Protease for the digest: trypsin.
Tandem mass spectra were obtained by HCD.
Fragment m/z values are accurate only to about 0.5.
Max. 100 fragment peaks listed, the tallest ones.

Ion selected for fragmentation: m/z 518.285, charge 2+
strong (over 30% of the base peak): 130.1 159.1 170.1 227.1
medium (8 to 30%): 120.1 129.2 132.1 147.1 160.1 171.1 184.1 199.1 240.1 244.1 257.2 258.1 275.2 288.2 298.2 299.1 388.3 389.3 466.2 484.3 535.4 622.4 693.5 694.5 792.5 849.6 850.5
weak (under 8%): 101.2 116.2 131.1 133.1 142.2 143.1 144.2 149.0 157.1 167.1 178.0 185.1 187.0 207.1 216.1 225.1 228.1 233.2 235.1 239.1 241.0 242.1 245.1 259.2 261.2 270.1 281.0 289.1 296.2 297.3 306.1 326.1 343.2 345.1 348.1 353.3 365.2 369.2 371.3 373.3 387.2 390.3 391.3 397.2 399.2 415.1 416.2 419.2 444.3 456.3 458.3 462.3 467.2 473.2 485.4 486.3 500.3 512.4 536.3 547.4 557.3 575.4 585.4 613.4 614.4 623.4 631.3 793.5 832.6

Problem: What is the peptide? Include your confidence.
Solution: WGVASFLQK
Reliability: almost certain

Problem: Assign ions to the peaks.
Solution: 147.1 -> y1+; 275.2 -> y2+; 388.3 -> y3+; 535.4 -> y4+; 622.4 -> y5+; 693.5 -> y6+; 792.5 -> y7+; 849.6 -> y8+; 244.1 -> b2+; 343.2 -> b3+; 129.2 -> y1-H2O+; 130.1 -> y1-NH3+; 257.2 -> y2-H2O+; 258.1 -> y2-NH3+; 371.3 -> y3-NH3+; 216.1 -> a2+; 120.1 -> immonium F; 536.3 -> y4+ M+1; 623.4 -> y5+ M+1; 694.5 -> y6+ M+1; 793.5 -> y7+ M+1; 850.5 -> y8+ M+1

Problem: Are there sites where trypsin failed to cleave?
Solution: Missed sites: 0.

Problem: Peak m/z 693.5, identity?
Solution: It is y6+ at m/z 693.5: the last 6 residues (ASFLQK), charge 1+.

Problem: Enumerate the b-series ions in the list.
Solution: b2 and b3.